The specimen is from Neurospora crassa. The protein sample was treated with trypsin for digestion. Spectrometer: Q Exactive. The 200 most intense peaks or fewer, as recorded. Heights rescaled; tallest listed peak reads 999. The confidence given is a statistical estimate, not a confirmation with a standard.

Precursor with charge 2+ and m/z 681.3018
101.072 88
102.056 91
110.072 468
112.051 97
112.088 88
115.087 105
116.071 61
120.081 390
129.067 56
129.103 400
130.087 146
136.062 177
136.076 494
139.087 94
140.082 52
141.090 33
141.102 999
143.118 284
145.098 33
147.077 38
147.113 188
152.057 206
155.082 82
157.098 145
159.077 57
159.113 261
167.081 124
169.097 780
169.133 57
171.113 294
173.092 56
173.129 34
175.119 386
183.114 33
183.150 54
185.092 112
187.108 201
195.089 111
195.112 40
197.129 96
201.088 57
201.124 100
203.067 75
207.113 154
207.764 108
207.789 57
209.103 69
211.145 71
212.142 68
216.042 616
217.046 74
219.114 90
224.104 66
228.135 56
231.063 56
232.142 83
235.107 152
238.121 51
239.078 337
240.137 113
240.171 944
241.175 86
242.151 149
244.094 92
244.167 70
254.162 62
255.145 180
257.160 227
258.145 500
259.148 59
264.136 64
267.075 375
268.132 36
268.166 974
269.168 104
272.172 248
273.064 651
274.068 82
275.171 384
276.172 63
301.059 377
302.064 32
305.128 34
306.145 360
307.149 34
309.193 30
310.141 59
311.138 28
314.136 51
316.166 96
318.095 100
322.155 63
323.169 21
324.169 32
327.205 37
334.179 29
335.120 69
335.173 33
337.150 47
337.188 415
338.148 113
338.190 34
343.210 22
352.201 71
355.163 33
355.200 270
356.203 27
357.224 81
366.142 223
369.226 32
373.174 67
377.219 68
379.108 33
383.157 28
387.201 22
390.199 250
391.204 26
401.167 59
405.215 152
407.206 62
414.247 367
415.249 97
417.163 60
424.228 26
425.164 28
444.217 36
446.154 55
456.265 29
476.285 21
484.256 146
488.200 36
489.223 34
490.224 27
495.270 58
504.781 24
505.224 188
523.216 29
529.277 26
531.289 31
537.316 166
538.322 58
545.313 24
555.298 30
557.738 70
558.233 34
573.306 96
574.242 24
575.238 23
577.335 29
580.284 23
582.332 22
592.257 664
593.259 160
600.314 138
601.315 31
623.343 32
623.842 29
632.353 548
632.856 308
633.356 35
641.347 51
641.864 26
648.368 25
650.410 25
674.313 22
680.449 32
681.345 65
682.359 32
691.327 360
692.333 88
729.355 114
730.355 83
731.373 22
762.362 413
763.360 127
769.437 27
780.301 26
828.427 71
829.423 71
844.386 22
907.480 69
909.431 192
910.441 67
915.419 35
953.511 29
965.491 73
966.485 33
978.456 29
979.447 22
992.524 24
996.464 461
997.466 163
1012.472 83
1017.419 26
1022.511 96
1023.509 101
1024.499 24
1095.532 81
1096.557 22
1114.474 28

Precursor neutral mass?
It is 1360.589 Da, since (m/z − 1.00728) × 2 gives that value.

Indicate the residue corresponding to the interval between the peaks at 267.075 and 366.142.
The gap comes to 99.067. The residue that fits is valine (V), residue mass 99.068.

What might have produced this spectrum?
S[Phospho]VVSFAVSDDQK (99%)

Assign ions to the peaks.
mz,ion
101.072,imm. Q
120.081,imm. F
129.103,y1-H2O
130.087,y1-NH3
147.113,y1
169.097,b2-H3PO4
239.078,a2
257.160,y2-H2O
258.145,y2-NH3
259.148,y2-NH3 M+1
267.075,b2
268.166,b3-H3PO4
269.168,b3-H3PO4 M+1
275.171,y2
276.172,y2 M+1
306.145,internal-SFA
307.149,internal-SFA M+1
316.166,internal-VSF-H2O
318.095,internal-SDD
334.179,internal-VSF
338.148,a3
355.200,b4-H3PO4
356.203,b4-H3PO4 M+1
366.142,b3
373.174,y3-NH3
390.199,y3
391.204,y3 M+1
405.215,internal-VSFA
417.163,internal-VSDD
446.154,internal-SDDQ
488.200,y4-NH3
505.224,y4
573.306,b6-H3PO4
574.242,y5-H2O
592.257,y5
593.259,y5 M+1
691.327,y6
692.333,y6 M+1
762.362,y7
763.360,y7 M+1
909.431,y8
910.441,y8 M+1
978.456,y9-H2O
996.464,y9
997.466,y9 M+1
1095.532,y10

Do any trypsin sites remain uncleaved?
No, none.

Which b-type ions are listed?
b2 and b3.

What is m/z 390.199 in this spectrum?
Peak at m/z 390.199, assigned y3: the last 3 residues (DQK), charge 1+.

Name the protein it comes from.
BTB domain-containing protein (NCU08847, V5INL1), residues 505 to 516.